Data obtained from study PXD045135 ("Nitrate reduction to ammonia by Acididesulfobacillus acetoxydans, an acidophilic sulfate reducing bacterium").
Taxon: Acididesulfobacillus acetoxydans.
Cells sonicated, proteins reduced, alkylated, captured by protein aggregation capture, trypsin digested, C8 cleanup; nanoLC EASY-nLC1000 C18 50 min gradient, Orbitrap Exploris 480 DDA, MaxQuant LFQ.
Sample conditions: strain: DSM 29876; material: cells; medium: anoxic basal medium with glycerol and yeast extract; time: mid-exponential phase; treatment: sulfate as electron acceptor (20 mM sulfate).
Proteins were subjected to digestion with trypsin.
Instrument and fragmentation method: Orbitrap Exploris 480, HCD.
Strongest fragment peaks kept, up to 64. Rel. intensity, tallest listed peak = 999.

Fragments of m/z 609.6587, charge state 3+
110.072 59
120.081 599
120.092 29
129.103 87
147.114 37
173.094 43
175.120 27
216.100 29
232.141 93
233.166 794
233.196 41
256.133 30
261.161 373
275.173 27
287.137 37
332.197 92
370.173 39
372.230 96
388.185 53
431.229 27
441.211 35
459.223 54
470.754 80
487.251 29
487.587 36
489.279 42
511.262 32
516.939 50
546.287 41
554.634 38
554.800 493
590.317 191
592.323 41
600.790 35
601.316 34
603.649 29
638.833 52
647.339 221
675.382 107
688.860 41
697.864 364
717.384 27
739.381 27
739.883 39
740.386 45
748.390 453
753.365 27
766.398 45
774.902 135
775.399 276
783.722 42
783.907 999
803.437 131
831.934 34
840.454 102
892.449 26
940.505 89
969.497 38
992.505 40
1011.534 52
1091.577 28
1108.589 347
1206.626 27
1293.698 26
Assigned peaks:
  175.12 y1 +R
  232.14 y2 +G
  489.28 y4 +KE
  675.38 y6 +SV
  803.44 y7 +Q
  940.51 y8 +H
  470.75 y8^2
  1011.53 y9 +A
  1108.59 y10 +P
  554.80 y10^2
  590.32 y11^2 +A
  647.34 y12^2 +N
  697.86 y13^2 +T
  748.39 y14^2 +T
  783.91 y15^2 +A
  840.45 y16^2 +L
  261.16 b2 +FL
  332.20 b3 +A
  1091.58 y10-NH3
  546.29 y10-NH3^2
  638.83 y12-NH3^2
  688.86 y13-H2O^2
  739.38 y14-H2O^2
  739.88 y14-NH3^2
  774.90 y15-H2O^2
  775.40 y15-NH3^2
  831.93 y16-NH3^2
  233.17 a2
  603.65 parent-H2O^3
  173.09 int. AT
  216.10 int. TN
  287.14 int. TNA
  388.19 int. ATTN
  110.07 imm(H)
  120.08 imm(F)
  740.39 y14-NH3^2+i
Best match: FLATTNAPAHQSVKEGR
Reliability: 0.99
Modified residues: none
Theoretical neutral mass: 1825.9435 Da
Error: +5.9 ppm
Explained intensity: 86%
Bond coverage: 14 of 16
Source protein: Arginine utilization regulatory protein RocR (DEACI_0843, A0A8S0WWD0)
Location: 299-315
Organism: Acididesulfobacillus acetoxydans
Observed mass: 1825.954 Da
Residues the ladder does not order: S12-V13, K14-E15